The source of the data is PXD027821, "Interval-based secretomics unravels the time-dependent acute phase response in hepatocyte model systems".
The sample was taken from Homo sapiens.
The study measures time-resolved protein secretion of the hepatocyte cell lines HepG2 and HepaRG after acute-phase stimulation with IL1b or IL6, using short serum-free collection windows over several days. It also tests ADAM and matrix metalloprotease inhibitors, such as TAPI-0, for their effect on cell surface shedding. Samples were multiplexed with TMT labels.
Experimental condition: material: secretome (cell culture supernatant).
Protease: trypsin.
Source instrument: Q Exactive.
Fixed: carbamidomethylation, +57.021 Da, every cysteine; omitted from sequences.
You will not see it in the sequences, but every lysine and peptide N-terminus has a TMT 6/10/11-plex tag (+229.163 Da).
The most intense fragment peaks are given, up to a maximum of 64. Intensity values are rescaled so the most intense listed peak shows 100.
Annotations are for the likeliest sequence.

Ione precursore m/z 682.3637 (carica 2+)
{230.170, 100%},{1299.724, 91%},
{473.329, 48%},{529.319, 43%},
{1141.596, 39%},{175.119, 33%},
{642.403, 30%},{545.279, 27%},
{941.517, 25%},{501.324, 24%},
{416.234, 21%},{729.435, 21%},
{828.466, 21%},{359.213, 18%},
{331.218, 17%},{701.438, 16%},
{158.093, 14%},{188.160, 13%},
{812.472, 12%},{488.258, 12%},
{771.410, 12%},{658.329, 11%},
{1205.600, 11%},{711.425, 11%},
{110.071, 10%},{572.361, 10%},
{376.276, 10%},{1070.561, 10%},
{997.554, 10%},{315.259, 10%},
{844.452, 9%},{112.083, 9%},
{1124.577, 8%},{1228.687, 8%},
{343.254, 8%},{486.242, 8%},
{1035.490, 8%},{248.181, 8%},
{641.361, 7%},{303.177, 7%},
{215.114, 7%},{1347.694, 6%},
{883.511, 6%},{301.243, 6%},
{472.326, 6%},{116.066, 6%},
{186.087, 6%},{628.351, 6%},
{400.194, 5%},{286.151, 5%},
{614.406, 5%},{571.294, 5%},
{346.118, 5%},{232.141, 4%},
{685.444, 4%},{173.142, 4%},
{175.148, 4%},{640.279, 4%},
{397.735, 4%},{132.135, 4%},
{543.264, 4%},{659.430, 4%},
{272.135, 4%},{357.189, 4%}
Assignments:
175.119	y1 +R
232.141	y2 +G
303.177	y3 +A
488.258	y5 +AN
359.213	b1 +E
416.234	b2 +G
529.319	b3 +L
642.403	b4 +L
729.435	b5 +S
158.093	y1-NH3
215.114	y2-NH3
286.151	y3-NH3
400.194	y4-NH3
571.294	y6-CH4SO
658.329	y7-CH4SO
771.410	y8-CH4SO
941.517	y10-CH4SO
711.425	b5-H2O
812.472	b6-CH4SO
883.511	b7-CH4SO
997.554	b8-CH4SO
331.218	a1
501.324	a3
614.406	a4
701.438	a5
230.170	cleaved tag
Proposed sequence: EGLLSM[Oxidation]ANAGR [0.99]
Chemical formula: C53[13C]4H99N16[15N]O19S; Matched intensity: 51%; Bonds covered: 9 of 10; Source protein: Peptidyl-prolyl cis-trans isomerase D (PPID, Q08752); Protein positions: 115-125; Measured neutral mass: 1362.713 Da